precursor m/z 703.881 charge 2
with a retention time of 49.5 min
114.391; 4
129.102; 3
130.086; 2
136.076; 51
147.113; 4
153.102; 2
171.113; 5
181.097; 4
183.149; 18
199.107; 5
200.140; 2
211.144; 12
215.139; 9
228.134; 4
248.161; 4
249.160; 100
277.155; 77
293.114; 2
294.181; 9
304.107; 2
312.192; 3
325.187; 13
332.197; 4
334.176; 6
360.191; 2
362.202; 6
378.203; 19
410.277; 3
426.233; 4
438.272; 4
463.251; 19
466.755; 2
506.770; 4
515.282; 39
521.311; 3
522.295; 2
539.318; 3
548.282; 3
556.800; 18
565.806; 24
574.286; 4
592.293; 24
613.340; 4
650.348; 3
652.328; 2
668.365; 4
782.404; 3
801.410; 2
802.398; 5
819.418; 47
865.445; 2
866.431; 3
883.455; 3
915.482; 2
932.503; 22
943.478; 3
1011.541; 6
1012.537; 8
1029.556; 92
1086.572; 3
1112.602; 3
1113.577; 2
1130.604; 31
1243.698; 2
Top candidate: YLTPLNIETNTK (confidence 99%)
Explained intensity: 93%
Bonds covered: 10 of 11
Fragment ions: 147.113 y1 +K; 248.161 y2 +T; 362.202 y3 +N; 463.251 y4 +T; 592.293 y5 +E; 819.418 y7 +NI; 932.503 y8 +L; 466.755 y8(2+); 1029.556 y9 +P; 515.282 y9(2+); 1130.604 y10 +T; 565.806 y10(2+); 1243.698 y11 +L; 277.155 b2 +YL; 378.203 b3 +T; 129.102 y1-H2O; 130.086 y1-NH3; 574.286 y5-H2O; 801.410 y7-H2O; 802.398 y7-NH3; 915.482 y8-NH3; 1011.541 y9-H2O; 1012.537 y9-NH3; 506.770 y9-NH3(2+); 1112.602 y10-H2O; 1113.577 y10-NH3; 556.800 y10-H2O(2+); 613.340 y11-H2O(2+); 360.191 b3-H2O; 249.160 a2; 171.113 internal-TP-CO; 181.097 internal-TP-H2O; 183.149 internal-PL-CO; 199.107 internal-TP; 200.140 internal-LN-CO; 211.144 internal-PL; 215.139 internal-LT; 228.134 internal-LN; 294.181 internal-LTP-H2O; 312.192 internal-LTP; 325.187 internal-PLN; 426.233 internal-TPLN; 438.272 internal-PLNI; 668.365 internal-PLNIET; 136.076 imm(Y)

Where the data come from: Organism of origin: Maribacter sp. MAR_2009_72. Sample details: strain: MAR_2009_72 (DSM 29384); material: cells; medium: HaHa_100V with 0.3 g/L casamino acids; treatment: galactose; dose: 2 g/L; time: harvest at OD600 0.25. Enzyme used for proteolysis: trypsin. MS2 spectra: HCD, acquired on Q Exactive HF.